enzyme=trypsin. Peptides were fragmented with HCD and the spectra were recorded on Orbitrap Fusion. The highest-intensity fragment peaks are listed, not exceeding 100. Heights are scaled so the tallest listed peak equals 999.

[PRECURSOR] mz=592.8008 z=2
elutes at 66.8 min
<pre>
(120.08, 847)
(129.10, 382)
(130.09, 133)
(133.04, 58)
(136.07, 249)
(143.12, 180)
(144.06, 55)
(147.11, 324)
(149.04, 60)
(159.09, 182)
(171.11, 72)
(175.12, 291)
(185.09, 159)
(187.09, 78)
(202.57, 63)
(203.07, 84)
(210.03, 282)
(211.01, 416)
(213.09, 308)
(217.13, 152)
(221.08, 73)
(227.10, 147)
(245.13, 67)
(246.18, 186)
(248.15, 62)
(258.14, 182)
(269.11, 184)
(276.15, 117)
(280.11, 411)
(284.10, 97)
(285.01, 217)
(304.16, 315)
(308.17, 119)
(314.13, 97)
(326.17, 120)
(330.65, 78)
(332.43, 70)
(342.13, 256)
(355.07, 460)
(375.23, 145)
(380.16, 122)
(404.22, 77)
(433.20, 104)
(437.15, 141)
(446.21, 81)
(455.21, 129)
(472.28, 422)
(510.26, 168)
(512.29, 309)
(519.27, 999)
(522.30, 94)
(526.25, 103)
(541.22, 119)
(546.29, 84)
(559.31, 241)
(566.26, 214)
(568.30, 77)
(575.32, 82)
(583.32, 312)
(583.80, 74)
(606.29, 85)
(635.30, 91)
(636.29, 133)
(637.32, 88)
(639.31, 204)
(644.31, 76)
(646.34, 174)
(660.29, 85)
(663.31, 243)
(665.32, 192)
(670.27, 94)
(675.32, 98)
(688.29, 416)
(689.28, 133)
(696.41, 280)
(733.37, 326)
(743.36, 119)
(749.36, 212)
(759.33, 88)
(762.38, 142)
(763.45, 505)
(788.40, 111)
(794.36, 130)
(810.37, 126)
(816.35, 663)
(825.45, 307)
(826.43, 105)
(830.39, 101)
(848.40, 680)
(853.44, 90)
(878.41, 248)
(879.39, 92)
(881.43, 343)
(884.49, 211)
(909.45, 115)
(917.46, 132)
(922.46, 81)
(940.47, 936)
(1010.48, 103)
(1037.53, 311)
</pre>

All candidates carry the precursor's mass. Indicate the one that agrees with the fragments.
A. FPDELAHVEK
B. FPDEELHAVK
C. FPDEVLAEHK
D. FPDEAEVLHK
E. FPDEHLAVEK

Option A: FPDELAHVEK. Count the b and y ions that match: 13 for A, 8 for B, 7 for C, 8 for D and 11 for E.

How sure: 0.99
Peaks accounted for:
120.08 Imm-F
129.10 y1-H2O
130.09 y1-NH3
147.11 y1
217.13 a2
245.13 b2
258.14 y2-H2O
276.15 y2
308.17 internal-AHV
342.13 internal-PDE
375.23 y3
404.22 y7-H2O^2
446.21 b8-H2O^2
455.21 internal-PDEL
510.26 y9-H2O^2
512.29 y4
519.27 y9^2
526.25 internal-PDELA
583.32 y5
583.80 parent-H2O^2
663.31 internal-PDELAH
696.41 y6
810.37 b7
825.45 y7
909.45 b8
922.46 y8-H2O
940.47 y8
1037.53 y9